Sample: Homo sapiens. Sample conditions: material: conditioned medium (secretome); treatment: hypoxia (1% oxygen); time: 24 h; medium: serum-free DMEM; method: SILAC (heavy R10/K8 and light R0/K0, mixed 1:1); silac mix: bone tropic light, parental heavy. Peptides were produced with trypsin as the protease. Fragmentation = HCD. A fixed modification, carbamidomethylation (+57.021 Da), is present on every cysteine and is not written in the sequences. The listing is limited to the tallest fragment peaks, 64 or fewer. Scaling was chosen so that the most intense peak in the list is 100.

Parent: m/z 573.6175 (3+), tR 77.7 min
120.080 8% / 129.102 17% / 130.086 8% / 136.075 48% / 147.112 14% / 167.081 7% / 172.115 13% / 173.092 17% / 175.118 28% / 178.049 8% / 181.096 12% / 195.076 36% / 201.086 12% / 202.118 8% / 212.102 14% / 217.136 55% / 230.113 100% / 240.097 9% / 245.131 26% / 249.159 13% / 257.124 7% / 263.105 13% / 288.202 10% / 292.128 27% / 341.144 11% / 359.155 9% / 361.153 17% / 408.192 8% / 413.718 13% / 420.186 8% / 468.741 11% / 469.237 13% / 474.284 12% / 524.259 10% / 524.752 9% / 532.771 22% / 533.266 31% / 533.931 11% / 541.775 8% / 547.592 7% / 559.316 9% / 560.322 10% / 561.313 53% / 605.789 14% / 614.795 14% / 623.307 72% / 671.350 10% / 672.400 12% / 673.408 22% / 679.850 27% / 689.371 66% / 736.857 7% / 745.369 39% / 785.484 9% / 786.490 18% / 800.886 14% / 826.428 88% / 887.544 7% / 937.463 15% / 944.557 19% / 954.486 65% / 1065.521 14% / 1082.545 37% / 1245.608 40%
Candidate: TQMIYQQHQSWLR
Probability correct: 99%
Modified residues: none
Elemental formula: C76H115N23O21S
Theoretical neutral mass: 1717.8359 Da
Precursor error: -3.0 ppm
Intensity explained: 73%
Protein match: Tissue-type plasminogen activator (PLAT, P00750)
Precursor neutral mass: 1717.831 Da
Assignments:
b2	230.113
y6	826.428
y9++	623.307
y5	689.371
y7	954.486
int(MI-CO)	217.136
y4	561.313
imm Y	136.075
y9	1245.608
y11++	745.369
y8	1082.545
y8-NH3++	533.266
y1	175.118
y10++	679.850
int(YQ)	292.128
int(MI)	245.131
y8-H2O++	532.771
b3	361.153
y7-NH3	937.463
b2-H2O	212.102
y9-NH3++	614.795
y12-NH3++	800.886
y8-NH3	1065.521
y6++	413.718
y7-NH3++	469.237
y3	474.284
y7-H2O++	468.741
y2	288.202
a2	202.118
y8++	541.775
int(MIY)	408.192
int(YQQ)	420.186
int(QQ)	257.124
y11-NH3++	736.857